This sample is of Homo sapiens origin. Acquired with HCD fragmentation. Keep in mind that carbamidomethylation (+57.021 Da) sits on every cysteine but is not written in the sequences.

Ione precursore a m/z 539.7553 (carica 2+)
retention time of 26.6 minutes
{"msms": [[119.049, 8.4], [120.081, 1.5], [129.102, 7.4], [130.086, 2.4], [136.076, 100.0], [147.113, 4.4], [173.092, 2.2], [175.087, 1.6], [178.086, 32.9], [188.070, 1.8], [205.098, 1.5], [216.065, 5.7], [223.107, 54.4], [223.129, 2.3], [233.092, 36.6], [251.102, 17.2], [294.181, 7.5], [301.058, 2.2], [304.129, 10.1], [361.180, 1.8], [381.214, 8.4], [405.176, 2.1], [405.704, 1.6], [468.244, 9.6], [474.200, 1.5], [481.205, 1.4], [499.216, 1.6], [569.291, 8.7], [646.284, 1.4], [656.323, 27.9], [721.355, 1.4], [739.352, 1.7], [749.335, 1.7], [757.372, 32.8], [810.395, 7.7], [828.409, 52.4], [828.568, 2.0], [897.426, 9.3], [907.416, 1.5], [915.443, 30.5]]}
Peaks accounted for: 120.081: imm(F), 129.102: y1-H2O, 130.086: y1-NH3, 136.076: imm(Y), 147.113: y1, 173.092: int AT, 223.107: a2, 233.092: b2-H2O, 251.102: b2, 294.181: y2, 304.129: b3-H2O, 381.214: y3, 405.176: b4-H2O, 405.704: y8-H2O++, 468.244: y4, 569.291: y5, 656.323: y6, 757.372: y7, 810.395: y8-H2O, 828.409: y8, 897.426: y9-H2O, 915.443: y9
Suggested sequence: YSATSTSSFK (0.99)
Formula: C47H71N11O18